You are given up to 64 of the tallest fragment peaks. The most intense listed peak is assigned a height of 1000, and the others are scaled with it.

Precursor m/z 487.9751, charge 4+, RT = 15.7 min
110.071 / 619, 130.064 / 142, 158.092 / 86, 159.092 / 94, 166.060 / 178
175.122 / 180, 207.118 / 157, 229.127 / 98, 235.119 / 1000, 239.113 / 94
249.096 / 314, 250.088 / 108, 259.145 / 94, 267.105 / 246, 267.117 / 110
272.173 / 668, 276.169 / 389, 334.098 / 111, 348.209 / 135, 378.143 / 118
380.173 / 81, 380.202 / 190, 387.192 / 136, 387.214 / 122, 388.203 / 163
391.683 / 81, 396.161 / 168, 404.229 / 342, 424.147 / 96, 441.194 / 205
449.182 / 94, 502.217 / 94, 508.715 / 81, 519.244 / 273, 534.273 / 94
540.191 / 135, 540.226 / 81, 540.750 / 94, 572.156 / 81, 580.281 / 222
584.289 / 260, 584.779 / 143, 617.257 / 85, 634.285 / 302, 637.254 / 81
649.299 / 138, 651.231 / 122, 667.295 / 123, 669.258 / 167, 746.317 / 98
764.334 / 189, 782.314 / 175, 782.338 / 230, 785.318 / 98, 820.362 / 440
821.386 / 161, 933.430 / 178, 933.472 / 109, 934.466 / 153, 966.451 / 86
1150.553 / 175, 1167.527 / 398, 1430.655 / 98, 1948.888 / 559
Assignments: 110.071 H immonium, 158.092 y1-17, 159.092 W immonium, 175.122 y1, 259.145 y2-17, 276.169 y2, 348.209 int. PHL, 380.202 b3, 387.192 y3-17, 404.229 y3, 502.217 y4-17, 508.715 b9^2, 519.244 y4, 580.281 b5, 584.289 y9^2, 617.257 y5-17, 634.285 y5, 649.299 b6-18, 667.295 b6, 764.334 b7-18, 782.338 b7, 820.362 y6, 933.430 y7, 1150.553 y9-17, 1430.655 b12, 1948.888 parent
First choice: LEHEASDPHLWDDQTR - 0.99
Mods: none | Molecular formula: C83H121N25O30 | Mass error: +0.1 ppm | Precursor neutral mass: 1947.871 Da | Order not shown by the fragments: L1-H3, E4-A5, P8-H9

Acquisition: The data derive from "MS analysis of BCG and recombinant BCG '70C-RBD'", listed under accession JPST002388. Recorded for this sample: organism: Mycobacterium bovis BCG; medium: Sauton medium; extract: SDS-PAGE gel band, in-gel trypsin digest. Proteins were proteolysed with trypsin. Analysis was carried out on TripleTOF 5600.